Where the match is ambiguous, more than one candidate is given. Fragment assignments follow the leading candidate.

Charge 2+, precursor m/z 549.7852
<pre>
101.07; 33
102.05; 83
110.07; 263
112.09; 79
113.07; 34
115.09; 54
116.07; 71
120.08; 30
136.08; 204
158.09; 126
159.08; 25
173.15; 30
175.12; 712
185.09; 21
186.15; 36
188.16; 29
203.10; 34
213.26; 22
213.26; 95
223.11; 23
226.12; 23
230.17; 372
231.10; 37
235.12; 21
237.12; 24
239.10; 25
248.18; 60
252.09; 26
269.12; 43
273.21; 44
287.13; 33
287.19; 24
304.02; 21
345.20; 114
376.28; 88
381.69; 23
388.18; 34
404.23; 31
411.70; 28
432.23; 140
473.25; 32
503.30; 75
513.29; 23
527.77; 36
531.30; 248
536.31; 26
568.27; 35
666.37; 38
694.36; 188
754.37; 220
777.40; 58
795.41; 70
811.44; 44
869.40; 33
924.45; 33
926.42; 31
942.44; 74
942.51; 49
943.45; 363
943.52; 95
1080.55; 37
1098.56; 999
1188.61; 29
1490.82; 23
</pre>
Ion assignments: y1 at 175.12 | y4 at 568.27 | y6 at 754.37 | b1 at 345.20 | b2 at 432.23 | b3 at 531.30 | b4 at 694.36 | b5 at 795.41 | b6 at 924.45 | y1-NH3 at 158.09 | y2-NH3 at 287.13 | y3-NH3 at 388.18 | b3-H2O at 513.29 | b5-H2O at 777.40 | a2 at 404.23 | a3 at 503.30 | a4 at 666.37 | precursor at 1098.56 | imm. E at 102.05 | imm. R-NH3 at 112.09 | imm. Y at 136.08 | tag ion at 230.17
Sequence: [+229.1629]-DSVYTER
Confidence: confident, 99%
Other candidates: none close
Modified residues: a TMT 6/10/11-plex tag on the N-terminus | Elemental formula: C44[13C]4H76N11[15N]O17 | Backbone bonds with an ion: 6 of 6 | Cleavage: one end was not made by the enzyme | Residues whose order the peaks leave open: none

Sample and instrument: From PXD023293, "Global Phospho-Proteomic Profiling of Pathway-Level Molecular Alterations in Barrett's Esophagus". Sample organism: Homo sapiens. Experimental condition: material: esophageal biopsy; multiplexed: Barrett's esophagus, paired adjacent normal and non-Barrett's control biopsies. The proteins had been digested by trypsin. The instrument in this experiment was Q Exactive HF-X. The peak lists were processed by MaxQuant, which moves fragments of known charge to their 1+ m/z.